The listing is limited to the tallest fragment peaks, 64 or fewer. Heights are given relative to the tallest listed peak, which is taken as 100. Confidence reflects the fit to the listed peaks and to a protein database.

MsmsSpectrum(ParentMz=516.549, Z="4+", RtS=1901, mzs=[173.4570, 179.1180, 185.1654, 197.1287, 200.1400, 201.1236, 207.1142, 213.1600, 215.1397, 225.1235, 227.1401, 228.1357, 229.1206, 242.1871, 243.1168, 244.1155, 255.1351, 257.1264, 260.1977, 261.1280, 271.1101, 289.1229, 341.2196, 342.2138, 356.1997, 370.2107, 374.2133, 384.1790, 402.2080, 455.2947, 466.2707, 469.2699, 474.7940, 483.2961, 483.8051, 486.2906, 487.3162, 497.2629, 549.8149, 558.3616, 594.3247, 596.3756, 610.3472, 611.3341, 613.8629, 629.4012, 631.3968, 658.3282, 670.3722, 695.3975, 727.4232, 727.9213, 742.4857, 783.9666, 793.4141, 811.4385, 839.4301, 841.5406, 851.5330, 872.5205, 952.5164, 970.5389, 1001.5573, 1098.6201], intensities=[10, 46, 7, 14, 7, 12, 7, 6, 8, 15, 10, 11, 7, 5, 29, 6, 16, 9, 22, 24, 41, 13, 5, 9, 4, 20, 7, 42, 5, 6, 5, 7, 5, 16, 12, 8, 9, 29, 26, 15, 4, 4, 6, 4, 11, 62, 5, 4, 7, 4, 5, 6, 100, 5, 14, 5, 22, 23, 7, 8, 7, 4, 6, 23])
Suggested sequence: (+26)-IDEIINIKPEIDRVEIK
ID confidence: strong
Modifications: an acetaldehyde adduct on the N-terminus
Share of listed intensity explained: 28%
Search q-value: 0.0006
Protein's organism: Fusobacterium nucleatum
Observed mass: 2062.167 Da
Stretches of unproven order: I1-D2, N6-I7, I11-E15, I16-K17
Assignments: 227.14 [a2] | 242.19 [y2-H2O] | 255.14 [b2] | 260.20 [y2] | 341.22 [int(IIN)] | 384.18 [b3] | 469.27 [a4] | 483.30 [b8 2+] | 497.26 [b4] | 549.81 [y9 2+] | 610.35 [b5] | 613.86 [y10 2+] | 727.42 [y12 2+] | 727.92 [y12 2+ isotope] | 783.97 [y13 2+] | 872.52 [y7] | 1001.56 [y8] | 1098.62 [y9]

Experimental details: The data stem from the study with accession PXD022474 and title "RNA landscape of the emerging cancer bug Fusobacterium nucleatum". The sample derives from Fusobacterium nucleatum subsp. nucleatum ATCC 23726. Proteins alkylated, acetone precipitated and trypsin digested; peptides desalted and analysed by nano LC-MS/MS on an Orbitrap Fusion with PicoView ion source. Sample conditions: strain: ATCC 23726. Proteolytic enzyme: trypsin. The instrument in this experiment was Orbitrap Fusion; ions were fragmented by HCD.